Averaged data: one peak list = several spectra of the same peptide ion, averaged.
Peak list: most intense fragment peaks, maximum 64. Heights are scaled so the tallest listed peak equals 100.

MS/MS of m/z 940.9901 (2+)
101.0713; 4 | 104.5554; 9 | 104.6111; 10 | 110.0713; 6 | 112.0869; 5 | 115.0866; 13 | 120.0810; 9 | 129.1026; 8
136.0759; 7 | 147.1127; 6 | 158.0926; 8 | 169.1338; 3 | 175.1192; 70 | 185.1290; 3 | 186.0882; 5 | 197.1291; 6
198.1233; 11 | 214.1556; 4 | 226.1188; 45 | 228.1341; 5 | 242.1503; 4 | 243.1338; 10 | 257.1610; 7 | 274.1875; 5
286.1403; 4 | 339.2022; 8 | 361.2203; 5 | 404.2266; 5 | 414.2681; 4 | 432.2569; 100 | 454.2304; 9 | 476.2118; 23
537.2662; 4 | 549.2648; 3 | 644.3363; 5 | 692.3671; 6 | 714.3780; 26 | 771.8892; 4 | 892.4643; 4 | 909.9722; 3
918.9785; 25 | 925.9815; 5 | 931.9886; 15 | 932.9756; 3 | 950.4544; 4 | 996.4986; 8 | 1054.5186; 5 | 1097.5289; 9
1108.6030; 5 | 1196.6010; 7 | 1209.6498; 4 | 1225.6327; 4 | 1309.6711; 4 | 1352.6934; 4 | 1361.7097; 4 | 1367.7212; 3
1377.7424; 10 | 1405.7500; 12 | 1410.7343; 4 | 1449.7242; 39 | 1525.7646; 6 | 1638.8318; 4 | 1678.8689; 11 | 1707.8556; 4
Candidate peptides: {"PQIDTLVFSITPDASVR, carrying a sodium ion in place of a proton (+21.982 Da) at an undetermined site": "99%"}
Protein match: Dipeptide-binding protein (dppA, P23847) | Protein positions: 237-253
Marked peaks:
* 101.0713 = imm. Q
* 112.0869 = imm. R-NH3
* 120.0810 = imm. F
* 158.0926 = y1-NH3
* 175.1192 = y1
* 198.1233 = a2
* 214.1556 = int. QI-CO
* 226.1188 = b2
* 242.1503 = int. QI
* 257.1610 = y2-NH3
* 274.1875 = y2
* 339.2022 = b3
* 361.2203 = y3
* 432.2569 = y4
* 476.2118 = b4
* 644.3363 = y6
* 771.8892 = y14 2+
* 892.4643 = y16 2+
* 931.9886 = prec-H2O 2+
* 1449.7242 = b13
* 1525.7646 = y14-NH3
* 1638.8318 = y15-NH3

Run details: Sample origin: Escherichia coli. Tandem mass spectra were obtained by HCD.